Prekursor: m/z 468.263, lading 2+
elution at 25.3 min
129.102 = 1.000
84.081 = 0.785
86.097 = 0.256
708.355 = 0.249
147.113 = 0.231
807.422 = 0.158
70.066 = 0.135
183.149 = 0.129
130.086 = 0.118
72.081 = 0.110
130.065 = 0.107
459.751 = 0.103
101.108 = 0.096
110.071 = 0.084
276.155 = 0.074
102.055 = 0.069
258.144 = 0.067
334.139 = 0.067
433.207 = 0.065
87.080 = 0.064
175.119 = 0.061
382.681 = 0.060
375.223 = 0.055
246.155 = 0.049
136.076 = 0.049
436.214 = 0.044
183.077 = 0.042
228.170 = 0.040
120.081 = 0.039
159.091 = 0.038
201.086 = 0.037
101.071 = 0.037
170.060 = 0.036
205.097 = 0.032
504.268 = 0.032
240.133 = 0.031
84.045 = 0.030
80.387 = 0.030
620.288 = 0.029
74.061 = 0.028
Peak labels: y(1) +K (147.113), y(2) +E (276.155), y(3) +V (375.223), y(4) +E (504.268), y(6) +GF (708.355), y(7) +V (807.422), b(2) +KV (228.170), y(1)-H2O (129.102), y(1)-NH3 (130.086), y(2)-H2O (258.144), a(1) (101.108), prec-NH3^2+ (459.751), internal GFE (334.139), internal VGFE (433.207), immonium V (72.081), immonium E-H2O (84.045), immonium K-NH3 (84.081), immonium E (102.055), immonium F (120.081)
Peptide: KVGFEVEK
Certainty: 0.99
Formula: C43H70N10O13 | Calculated mass: 934.5124 Da | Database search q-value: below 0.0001 | Source protein: Ataxin-10 (ATXN10, Q9UBB4) | Location: 452-459 | Precursor neutral mass: 934.511 Da

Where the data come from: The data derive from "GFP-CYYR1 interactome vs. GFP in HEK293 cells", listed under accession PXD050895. The origin of the sample is Homo sapiens. Experimental condition: strain: HEK293; material: cell lysate; extract: GFP-Trap affinity pull-down. The proteins were cleaved with trypsin. Instrument = Q Exactive HF-X; fragmentation = HCD.